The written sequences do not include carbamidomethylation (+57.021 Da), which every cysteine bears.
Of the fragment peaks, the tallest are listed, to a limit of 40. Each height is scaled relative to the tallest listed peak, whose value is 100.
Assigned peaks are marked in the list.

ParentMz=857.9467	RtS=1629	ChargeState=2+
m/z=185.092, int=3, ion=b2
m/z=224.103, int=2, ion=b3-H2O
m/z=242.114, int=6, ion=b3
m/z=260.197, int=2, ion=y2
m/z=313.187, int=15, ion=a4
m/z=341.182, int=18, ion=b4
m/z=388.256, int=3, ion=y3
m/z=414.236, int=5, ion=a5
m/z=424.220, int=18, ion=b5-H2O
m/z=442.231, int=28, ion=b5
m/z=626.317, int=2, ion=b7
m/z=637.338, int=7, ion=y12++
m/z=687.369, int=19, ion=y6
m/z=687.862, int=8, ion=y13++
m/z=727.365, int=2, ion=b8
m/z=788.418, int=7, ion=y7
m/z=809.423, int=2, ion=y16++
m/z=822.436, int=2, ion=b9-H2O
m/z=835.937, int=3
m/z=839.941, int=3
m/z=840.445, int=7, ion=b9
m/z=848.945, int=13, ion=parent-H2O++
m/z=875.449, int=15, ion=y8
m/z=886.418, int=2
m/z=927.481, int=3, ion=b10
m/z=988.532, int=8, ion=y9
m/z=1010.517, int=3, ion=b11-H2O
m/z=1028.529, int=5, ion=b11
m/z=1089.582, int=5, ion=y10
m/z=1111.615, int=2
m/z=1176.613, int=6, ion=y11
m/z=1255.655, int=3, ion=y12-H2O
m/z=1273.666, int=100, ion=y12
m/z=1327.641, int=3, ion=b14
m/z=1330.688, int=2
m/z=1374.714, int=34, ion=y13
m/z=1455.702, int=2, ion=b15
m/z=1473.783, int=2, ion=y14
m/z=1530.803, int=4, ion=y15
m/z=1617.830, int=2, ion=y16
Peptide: PSGVTPSTLSTPSDQLK (confidence 99%)
Modified residues: none
Chemical formula: C73H123N19O28
Precursor error: +0.2 ppm
Intensity explained: 97%
Cleavages seen: 13 of 16
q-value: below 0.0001
Protein match: D-alanyl-D-alanine carboxypeptidase (FEAC_08450, A0A0D8FWD0)
Protein's organism: Ferrimicrobium acidiphilum
Precursor neutral mass: 1713.879 Da
Cleavage: one end was not made by the enzyme
Order not shown by the fragments: P12-D14, L16-K17

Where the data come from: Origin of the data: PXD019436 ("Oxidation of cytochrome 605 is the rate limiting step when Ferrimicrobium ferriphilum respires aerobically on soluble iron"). This sample is of Ferrimicrobium acidiphilum DSM 19497 origin. The sample: strain: DSM 19497; material: cells. The protein sample was treated with trypsin for digestion. Acquisition: HCD on Orbitrap Fusion.